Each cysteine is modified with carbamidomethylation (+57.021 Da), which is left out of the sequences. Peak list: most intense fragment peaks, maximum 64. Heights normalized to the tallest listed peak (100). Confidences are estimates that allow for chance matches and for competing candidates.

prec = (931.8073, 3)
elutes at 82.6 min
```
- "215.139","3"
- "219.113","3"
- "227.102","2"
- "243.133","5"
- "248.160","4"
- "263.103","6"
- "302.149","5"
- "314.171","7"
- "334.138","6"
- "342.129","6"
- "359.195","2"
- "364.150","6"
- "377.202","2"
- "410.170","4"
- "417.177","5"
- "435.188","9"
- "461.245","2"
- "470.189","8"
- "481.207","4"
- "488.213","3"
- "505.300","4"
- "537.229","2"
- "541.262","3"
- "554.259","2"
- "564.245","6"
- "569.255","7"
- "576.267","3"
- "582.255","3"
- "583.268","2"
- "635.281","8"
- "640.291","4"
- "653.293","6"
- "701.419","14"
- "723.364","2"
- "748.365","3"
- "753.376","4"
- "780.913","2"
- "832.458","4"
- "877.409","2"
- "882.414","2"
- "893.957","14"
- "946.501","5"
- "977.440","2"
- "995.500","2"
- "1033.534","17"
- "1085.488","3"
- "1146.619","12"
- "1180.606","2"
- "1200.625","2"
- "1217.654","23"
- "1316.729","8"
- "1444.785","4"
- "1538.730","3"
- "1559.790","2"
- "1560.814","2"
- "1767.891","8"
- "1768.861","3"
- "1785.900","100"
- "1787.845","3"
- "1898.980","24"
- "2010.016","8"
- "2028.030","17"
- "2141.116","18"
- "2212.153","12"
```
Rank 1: ATFDFAIEIPEDQVALSNMPVKETK
ID confidence: 98%
Bonds covered: 17 of 24; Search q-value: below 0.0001; Species: Sordaria macrospora; Residues the ladder does not order: A1-D4, P10-D12, P20-V21, T24-K25
Annotated peaks: 215.14: int(IE-CO), 219.11: int(FA), 227.10: int(PE), 243.13: int(IE), 248.16: y2, 263.10: int(FD), 302.15: b3-H2O, 314.17: int(AIE), 334.14: int(DFA), 342.13: int(PED), 359.20: y3-H2O, 364.15: int(TFD), 377.20: y3, 410.17: int(FDF), 417.18: b4-H2O, 435.19: b4, 470.19: int(PEDQ), 481.21: int(FDFA), 505.30: y4, 554.26: a5, 564.25: b5-H2O, 569.26: int(PEDQV), 582.26: b5, 635.28: b6-H2O, 640.29: int(PEDQVA), 653.29: b6, 701.42: y6, 748.37: b7-H2O, 832.46: y7, 877.41: b8-H2O, 946.50: y8, 1033.53: y9, 1146.62: y10, 1200.63: y11-NH3, 1217.65: y11, 1316.73: y12, 1444.79: y13, 1767.89: y16-H2O, 1785.90: y16, 1898.98: y17, 2010.02: y18-H2O, 2028.03: y18, 2141.12: y19, 2212.15: y20

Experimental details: Sample species: Sordaria macrospora. Experimental condition: strain: R19027 (wild type); genotype: wild type; genome: PRJNA391581; material: mycelium; time: 7 days; medium: BMM liquid medium; method: trypsin digestion, pH 8. Protease for the digest: trypsin.